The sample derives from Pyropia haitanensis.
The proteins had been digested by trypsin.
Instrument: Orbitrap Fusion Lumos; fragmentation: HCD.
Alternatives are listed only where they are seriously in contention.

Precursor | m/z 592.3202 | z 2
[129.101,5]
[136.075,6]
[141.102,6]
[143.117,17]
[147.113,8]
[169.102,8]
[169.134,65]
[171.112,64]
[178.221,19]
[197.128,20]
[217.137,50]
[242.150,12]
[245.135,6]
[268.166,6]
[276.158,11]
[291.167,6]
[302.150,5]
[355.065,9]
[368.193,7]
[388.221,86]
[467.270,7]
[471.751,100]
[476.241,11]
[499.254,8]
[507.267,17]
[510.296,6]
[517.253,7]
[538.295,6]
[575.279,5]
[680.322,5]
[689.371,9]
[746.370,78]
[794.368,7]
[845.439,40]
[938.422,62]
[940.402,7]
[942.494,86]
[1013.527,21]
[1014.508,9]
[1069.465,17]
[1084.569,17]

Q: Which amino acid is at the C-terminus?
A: K, lysine.

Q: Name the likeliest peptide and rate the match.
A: VAAPVGNVAEEK, 0.99

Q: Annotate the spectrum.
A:
- 147.113: y1+
- 276.158: y2+
- 476.241: y4+
- 746.370: y7+
- 845.439: y8+
- 942.494: y9+
- 471.751: y9++
- 1013.527: y10+
- 507.267: y10++
- 1084.569: y11+
- 171.112: b2+
- 242.150: b3+
- 143.117: a2+
- 169.134: int(PV-CO)
- 197.128: int(PV)
- 268.166: int(APV)
- 368.193: int(PVGN)